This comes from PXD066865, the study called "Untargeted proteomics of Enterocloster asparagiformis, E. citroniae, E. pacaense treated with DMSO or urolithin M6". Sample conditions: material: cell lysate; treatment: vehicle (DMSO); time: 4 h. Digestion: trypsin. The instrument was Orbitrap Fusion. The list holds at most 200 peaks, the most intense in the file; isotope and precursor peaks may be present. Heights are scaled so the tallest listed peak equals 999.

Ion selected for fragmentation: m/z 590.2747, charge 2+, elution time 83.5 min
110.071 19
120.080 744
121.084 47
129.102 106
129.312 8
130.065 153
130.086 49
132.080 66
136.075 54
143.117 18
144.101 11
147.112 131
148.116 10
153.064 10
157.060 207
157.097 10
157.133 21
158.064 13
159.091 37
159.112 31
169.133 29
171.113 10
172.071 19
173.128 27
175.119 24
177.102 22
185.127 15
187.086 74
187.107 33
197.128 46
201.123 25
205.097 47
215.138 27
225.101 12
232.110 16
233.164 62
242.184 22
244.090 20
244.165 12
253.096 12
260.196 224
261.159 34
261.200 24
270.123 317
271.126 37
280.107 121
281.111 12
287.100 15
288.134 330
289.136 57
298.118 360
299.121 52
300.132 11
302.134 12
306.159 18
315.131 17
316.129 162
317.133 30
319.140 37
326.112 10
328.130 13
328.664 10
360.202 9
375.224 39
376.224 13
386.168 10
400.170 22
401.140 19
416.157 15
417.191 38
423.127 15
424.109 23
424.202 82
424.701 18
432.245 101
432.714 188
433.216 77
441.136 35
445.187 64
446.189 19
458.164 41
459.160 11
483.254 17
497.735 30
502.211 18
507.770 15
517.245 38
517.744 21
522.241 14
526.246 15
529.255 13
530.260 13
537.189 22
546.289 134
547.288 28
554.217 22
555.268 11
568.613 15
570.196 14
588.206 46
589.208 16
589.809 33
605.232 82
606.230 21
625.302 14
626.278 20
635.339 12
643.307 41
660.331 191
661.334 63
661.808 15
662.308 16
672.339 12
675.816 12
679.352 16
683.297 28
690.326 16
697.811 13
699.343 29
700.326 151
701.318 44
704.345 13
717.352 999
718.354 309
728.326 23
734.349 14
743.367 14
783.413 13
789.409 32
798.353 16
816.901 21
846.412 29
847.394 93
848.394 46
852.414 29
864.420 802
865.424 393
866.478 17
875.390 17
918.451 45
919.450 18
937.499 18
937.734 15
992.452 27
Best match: EWFGNNGDLK
Confidence in the match: secure
PTMs: none
Theoretical neutral mass: 1178.5356 Da
Precursor error: -0.7 ppm
Backbone bonds with an ion: 8 of 9
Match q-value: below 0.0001
Organism: [Clostridium] asparagiforme
Ions assigned: 120.080 imm. F; 121.084 imm. F M+1; 129.102 y(1)-H2O; 130.086 y(1)-NH3; 147.112 y(1); 148.116 y(1) M+1; 159.091 imm. W; 172.071 int GN; 177.102 int FG-CO; 205.097 int FG; 242.184 y(2)-H2O; 260.196 y(2); 261.200 y(2) M+1; 287.100 int NGD; 288.134 a(2); 289.136 a(2) M+1; 298.118 b(2)-H2O; 299.121 b(2)-H2O M+1; 316.129 b(2); 317.133 b(2) M+1; 319.140 int FGN; 375.224 y(3); 376.224 y(3) M+1; 401.140 int NNGD; 424.202 y(8)-NH3++; 424.701 y(8)-NH3++ M+1; 432.245 y(4); 432.714 y(8)++; 433.216 y(8)++ M+1; 445.187 b(3)-H2O; 446.189 b(3)-H2O M+1; 502.211 b(4)-H2O; 517.245 y(9)-NH3++; 517.744 y(9)-NH3++ M+1; 546.289 y(5); 547.288 y(5) M+1; 643.307 y(6)-NH3; 660.331 y(6); 661.334 y(6) M+1; 699.343 y(7)-H2O; 700.326 y(7)-NH3; 717.352 y(7); 718.354 y(7) M+1; 846.412 y(8)-H2O; 847.394 y(8)-NH3; 848.394 y(8)-NH3 M+1; 864.420 y(8); 865.424 y(8) M+1